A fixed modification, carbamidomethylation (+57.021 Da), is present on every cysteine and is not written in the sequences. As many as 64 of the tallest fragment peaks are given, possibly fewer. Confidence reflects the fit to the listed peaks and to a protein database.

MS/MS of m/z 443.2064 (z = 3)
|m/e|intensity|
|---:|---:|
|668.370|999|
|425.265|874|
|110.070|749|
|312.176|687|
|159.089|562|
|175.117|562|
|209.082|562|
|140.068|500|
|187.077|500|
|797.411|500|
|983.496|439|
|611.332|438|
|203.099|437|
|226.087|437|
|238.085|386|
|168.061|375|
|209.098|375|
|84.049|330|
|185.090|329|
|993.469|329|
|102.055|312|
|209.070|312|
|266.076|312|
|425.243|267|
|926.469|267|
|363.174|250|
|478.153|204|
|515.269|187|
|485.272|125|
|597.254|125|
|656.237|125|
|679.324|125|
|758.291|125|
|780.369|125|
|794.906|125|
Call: TENGEEGWIHR 0.99
Precursor error: +1.6 ppm
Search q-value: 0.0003
Organism: Klebsiella pneumoniae
Stretches of unproven order: T1-E5
Peak assignments: 668.370: y5, 425.265: y3, 110.070: imm H, 312.176: y2, 159.089: imm W, 175.117: y1, 797.411: y6, 611.332: y4, 203.099: a2, 102.055: imm E, 780.369: y6-NH3

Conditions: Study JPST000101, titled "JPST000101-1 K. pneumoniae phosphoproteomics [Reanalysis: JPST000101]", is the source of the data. Source organism: Klebsiella pneumoniae. Phosphoproteomics of bacteria using a phosphopeptide enrichment protocol designed to identify over 1000 phosphopeptides from a single bacterial sample, used to define serine/threonine phosphorylation motifs. Sample conditions: extract: phosphopeptide enrichment. Protease: trypsin. Acquired on TripleTOF 5600.